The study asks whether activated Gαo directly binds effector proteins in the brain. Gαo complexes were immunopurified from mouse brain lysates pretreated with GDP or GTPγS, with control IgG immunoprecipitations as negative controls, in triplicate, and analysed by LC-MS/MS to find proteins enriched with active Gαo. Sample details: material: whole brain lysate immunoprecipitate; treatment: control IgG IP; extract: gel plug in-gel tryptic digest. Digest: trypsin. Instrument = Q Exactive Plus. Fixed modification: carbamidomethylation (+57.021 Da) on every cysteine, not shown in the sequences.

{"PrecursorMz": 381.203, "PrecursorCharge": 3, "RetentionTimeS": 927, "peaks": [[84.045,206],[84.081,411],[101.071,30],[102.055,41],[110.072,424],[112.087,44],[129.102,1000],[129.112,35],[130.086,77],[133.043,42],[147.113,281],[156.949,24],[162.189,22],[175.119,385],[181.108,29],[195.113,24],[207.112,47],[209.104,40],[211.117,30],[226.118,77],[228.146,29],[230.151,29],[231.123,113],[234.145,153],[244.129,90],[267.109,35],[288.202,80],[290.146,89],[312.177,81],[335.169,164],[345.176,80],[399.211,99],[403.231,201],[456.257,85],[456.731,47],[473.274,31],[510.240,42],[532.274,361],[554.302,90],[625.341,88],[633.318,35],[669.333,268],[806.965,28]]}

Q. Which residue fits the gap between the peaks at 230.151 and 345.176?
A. Subtraction gives 115.025, which matches the residue mass of aspartate (D) (115.027).

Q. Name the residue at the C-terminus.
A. R, arginine.

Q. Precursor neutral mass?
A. Neutral mass: 1140.587 Da; formula: (m/z − 1.00728) × 3.

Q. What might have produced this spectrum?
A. TKDKHEIDR
Probability correct: 0.99

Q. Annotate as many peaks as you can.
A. y(1) at 175.119; y(2) at 290.146; y(3) at 403.231; y(4) at 532.274; y(5) at 669.333; y(5) 2+ at 335.169; y(7) 2+ at 456.731; b(2) at 230.151; b(3) at 345.176; b(4) at 473.274; immonium E-H2O at 84.045; immonium K-NH3 at 84.081; immonium E at 102.055; immonium H at 110.072; immonium R-NH3 at 112.087; immonium R at 129.112

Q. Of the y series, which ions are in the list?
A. y1, y2, y3, y4, y5 and y7.

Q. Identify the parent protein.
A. Beta-adrenergic receptor kinase 1 (Grk2, Q99MK8), residues 396 to 404; it is shared, with other genes numbering 1.

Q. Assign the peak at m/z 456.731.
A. m/z 456.731 represents y(7) 2+, namely the last 7 residues (DKHEIDR), charge 2+.

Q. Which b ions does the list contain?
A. b2, b3 and b4.